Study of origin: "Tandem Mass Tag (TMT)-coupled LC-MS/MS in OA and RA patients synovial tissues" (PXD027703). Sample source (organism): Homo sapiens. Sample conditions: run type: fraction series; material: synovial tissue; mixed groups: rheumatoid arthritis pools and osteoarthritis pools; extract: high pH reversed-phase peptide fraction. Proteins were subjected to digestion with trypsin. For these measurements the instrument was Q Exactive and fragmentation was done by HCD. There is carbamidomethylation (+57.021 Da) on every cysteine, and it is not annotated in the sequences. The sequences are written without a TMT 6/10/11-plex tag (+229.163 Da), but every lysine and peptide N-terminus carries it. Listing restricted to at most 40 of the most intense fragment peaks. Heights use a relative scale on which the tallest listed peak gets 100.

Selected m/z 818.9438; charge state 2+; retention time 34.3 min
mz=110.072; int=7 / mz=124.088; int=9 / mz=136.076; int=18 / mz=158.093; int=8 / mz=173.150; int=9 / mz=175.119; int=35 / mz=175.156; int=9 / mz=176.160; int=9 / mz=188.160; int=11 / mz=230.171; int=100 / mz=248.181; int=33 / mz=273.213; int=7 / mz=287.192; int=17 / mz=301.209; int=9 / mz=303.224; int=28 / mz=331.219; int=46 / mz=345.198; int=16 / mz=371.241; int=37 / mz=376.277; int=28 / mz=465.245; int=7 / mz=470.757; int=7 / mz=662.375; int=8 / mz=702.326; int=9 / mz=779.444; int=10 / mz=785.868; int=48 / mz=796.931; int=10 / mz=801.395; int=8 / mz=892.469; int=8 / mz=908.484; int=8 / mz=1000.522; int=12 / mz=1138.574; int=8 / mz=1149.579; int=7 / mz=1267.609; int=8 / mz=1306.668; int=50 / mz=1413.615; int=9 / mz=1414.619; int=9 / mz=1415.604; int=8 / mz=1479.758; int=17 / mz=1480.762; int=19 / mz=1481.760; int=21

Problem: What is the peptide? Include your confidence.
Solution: TPATEEAAYLVSR - 0.99

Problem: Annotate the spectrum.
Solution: 136.076 (imm(Y)), 158.093 (y1-NH3), 175.119 (y1), 230.171 (whole tag), 303.224 (a1), 331.219 (b1), 779.444 (y7), 908.484 (y8), 1000.522 (b8), 1138.574 (y10), 1306.668 (y12)

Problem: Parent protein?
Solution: 5-phosphohydroxy-L-lysine phospho-lyase (PHYKPL, Q8IUZ5), residues 379 to 391.

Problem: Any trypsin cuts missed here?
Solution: Missed cleavages: none.

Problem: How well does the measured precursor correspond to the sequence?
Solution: By calculation the m/z is 818.9408, which means an error of +3.6 ppm.

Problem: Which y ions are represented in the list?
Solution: y1, y7, y8, y10 and y12.